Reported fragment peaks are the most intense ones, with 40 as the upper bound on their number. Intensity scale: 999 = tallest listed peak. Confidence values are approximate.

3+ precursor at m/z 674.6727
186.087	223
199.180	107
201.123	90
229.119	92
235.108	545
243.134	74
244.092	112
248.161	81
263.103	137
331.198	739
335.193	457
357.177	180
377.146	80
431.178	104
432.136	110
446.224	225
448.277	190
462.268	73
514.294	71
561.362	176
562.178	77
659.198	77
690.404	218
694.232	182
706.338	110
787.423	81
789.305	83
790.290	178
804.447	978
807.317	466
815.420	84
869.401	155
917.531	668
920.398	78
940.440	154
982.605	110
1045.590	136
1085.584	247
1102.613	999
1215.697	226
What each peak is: 186.087 = int. GQ, 201.123 = int. IS, 229.119 = int. DL, 235.108 = a2, 243.134 = int. EL, 244.092 = int. NE, 248.161 = y2, 263.103 = b2, 335.193 = y3, 357.177 = int. INE, 377.146 = b3, 431.178 = int. DSDL, 432.136 = int. NDSD, 448.277 = y4, 514.294 = y9-18^2, 561.362 = y5, 562.178 = b5-17, 690.404 = y6, 694.232 = b6, 787.423 = y7-17, 789.305 = b7-18, 790.290 = b7-17, 804.447 = y7, 807.317 = b7, 917.531 = y8, 920.398 = b8, 1045.590 = y9, 1085.584 = y10-17, 1102.613 = y10, 1215.697 = y11
Leading candidate: DFNDSDLIGQINELISTK
Probability: 0.99
Modifications: none | Molecular formula: C87H140N22O33 | Theoretical neutral mass: 2020.9953 Da | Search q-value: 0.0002 | Source protein: Kinetochore protein SLK19 (SLK19, Q08581) | Species: Saccharomyces cerevisiae

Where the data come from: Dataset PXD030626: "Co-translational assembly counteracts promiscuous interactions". The biological material was derived from Saccharomyces cerevisiae. Sample conditions: material: affinity pull-down eluate. Enzyme: trypsin. The instrument used was Orbitrap Fusion Lumos. The peak lists were processed by MaxQuant, which moves fragments of known charge to their 1+ m/z.